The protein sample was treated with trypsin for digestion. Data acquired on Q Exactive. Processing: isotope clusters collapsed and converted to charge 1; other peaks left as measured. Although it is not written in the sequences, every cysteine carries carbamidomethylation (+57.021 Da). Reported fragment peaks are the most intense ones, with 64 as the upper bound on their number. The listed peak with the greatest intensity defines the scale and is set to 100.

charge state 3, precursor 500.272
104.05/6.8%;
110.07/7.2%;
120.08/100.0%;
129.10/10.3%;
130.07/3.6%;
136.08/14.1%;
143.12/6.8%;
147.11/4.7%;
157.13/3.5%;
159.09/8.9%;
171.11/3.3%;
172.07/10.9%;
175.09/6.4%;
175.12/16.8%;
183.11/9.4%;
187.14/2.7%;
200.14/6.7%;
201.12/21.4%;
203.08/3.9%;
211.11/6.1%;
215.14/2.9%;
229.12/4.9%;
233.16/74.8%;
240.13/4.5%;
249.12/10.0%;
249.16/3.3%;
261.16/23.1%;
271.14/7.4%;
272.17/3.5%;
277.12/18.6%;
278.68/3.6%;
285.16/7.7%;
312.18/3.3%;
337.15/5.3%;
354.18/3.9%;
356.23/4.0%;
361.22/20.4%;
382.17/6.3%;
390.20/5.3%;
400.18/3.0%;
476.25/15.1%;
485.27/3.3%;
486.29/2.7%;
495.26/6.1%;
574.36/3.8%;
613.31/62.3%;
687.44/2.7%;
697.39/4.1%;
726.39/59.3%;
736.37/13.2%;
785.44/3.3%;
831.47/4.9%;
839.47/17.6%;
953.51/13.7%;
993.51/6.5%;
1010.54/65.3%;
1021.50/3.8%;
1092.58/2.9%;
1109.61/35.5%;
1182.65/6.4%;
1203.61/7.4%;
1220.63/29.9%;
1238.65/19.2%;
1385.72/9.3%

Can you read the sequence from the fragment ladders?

With m/z 500.272 and charge 3+, the precursor has a neutral mass of 1497.794 Da.

The y series goes from the C-terminus, and its starting value is water plus a proton (19.018):
y1 175.12: +156.10 = R
y3 361.22: +186.10 = a mass that would fit S + V
y4 476.25: +115.03 = D
y5 613.31: +137.06 = H
y6 726.39: +113.08 = L/I
y7 839.47: +113.08 = L/I
y8 953.51: +114.04 = N
y9 1010.54: +57.03 = G
y10 1109.61: +99.07 = V
y11 1238.65: +129.04 = E
y12 1385.72: +147.07 = F
Remaining mass between the last y ion and MH+: 113.08 = L/I

We read the b series from the N-terminus, starting from a proton (1.007):
b2 261.16: +260.15 = a mass that would fit F + L/I
b3 390.20: +129.04 = E

Reading, N- to C-terminus: LFEVGNLLHD[186.10 Da]R (unresolved stretches are given as masses). Any L could be I.

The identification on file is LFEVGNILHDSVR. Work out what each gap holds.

Gap 186.10 -> SV (186.100)
Whole peptide: calculated 1497.794 Da, measured 1497.794.

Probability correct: 0.99
Fragment assignments: 120.08 -> imm. F, 233.16 -> a2, 1010.54 -> y9, 613.31 -> y5, 726.39 -> y6, 1109.61 -> y10, 1220.63 -> y11-18, 261.16 -> b2, 201.12 -> EV-28 internal, 361.22 -> y3, 1238.65 -> y11, 277.12 -> FE internal, 839.47 -> y7, 175.12 -> y1, 476.25 -> y4, 953.51 -> y8, 172.07 -> GN internal, 249.12 -> FE-28 internal, 1385.72 -> y12, 285.16 -> GNI internal, 271.14 -> VGN internal, 110.07 -> imm. H, 993.51 -> y9-17, 211.11 -> EV-18 internal, 390.20 -> b3, 229.12 -> EV internal, 400.18 -> EVGN internal, 1092.58 -> y10-17